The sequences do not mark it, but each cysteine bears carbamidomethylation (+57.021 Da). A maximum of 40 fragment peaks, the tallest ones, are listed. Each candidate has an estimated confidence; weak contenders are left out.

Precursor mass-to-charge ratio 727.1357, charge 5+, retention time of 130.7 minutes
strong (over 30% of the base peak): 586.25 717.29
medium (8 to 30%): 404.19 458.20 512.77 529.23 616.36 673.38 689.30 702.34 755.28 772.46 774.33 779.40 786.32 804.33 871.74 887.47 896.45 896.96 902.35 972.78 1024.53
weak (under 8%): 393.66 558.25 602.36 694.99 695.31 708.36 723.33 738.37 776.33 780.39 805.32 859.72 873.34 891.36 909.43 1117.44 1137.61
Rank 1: RGEDAGMSSEDDGLPRS[Phospho]PPEMSLLHDVGPGTTIK (0.80) / RGEDAGMSSEDDGLPRSPPEMS[Phospho]LLHDVGPGTTIK (0.05) / something unlisted (0.15)
Measured neutral mass: 3630.642 Da
Peak annotations (first sequence): y6 (616.36), y7 (673.38), y8 (772.46), y9 (887.47), y10 (1024.53), y10++ (512.77), y11 (1137.61), y17++ (896.45), b4 (458.20), b5 (529.23), b6 (586.25), b7 (717.29), b8 (804.33), b9 (891.36), b8-H2O (786.32), b8-H2O++ (393.66), b9-H2O (873.34), b11-H2O (1117.44), a7 (689.30), a8 (776.33), int. PEMSL (558.25), y17++ iso1 (896.96)

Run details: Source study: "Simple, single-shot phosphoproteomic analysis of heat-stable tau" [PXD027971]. The study covers Macaca mulatta and Rattus norvegicus. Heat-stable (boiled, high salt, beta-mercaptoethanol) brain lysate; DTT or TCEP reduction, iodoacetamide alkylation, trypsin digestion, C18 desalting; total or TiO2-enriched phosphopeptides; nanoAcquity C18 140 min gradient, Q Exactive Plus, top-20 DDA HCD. Recorded for this sample: material: dorsolateral prefrontal cortex; time: 7 years of age; age group: young; extract: heat-stable fraction, TiO2 phosphopeptide enrichment. Protein digestion was performed with trypsin.